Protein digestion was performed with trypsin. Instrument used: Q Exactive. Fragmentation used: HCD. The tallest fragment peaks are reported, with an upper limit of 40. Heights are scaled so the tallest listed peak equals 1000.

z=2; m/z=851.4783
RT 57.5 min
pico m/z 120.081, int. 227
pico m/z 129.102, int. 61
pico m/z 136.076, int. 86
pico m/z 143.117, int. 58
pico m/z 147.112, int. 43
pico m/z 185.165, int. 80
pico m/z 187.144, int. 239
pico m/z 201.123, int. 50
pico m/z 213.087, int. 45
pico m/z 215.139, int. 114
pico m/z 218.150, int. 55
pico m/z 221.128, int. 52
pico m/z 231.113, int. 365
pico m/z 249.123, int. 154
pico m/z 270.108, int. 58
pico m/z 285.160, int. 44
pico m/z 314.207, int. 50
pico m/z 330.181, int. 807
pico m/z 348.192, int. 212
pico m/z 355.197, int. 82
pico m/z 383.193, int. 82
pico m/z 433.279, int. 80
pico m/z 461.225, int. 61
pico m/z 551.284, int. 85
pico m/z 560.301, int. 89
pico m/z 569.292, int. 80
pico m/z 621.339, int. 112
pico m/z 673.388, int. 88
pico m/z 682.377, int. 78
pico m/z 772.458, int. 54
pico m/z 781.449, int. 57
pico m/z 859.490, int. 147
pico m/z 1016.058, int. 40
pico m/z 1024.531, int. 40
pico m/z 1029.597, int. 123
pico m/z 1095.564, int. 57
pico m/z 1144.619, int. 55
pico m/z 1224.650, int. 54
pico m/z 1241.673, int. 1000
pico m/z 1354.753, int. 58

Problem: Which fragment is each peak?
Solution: 1241.673 -> y12; 330.181 -> b3-H2O; 231.113 -> b2-H2O; 120.081 -> F immonium; 348.192 -> b3; 249.123 -> b2; 859.490 -> y8; 1029.597 -> y10; 621.339 -> y12++; 560.301 -> y5; 673.388 -> y6; 383.193 -> internal IPN[Deamidated]G; 569.292 -> internal PN[Deamidated]GISV; 129.102 -> y1-H2O; 270.108 -> internal PN[Deamidated]G; 1354.753 -> y13; 1144.619 -> y11; 218.150 -> y2; 772.458 -> y7; 1224.650 -> y12-NH3; 221.128 -> a2; 314.207 -> internal TVI; 201.123 -> y2-NH3; 213.087 -> internal PN[Deamidated]; 147.112 -> y1

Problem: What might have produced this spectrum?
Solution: FTVIPN[Deamidated]GISVIVNEAK
Assignment confidence: secure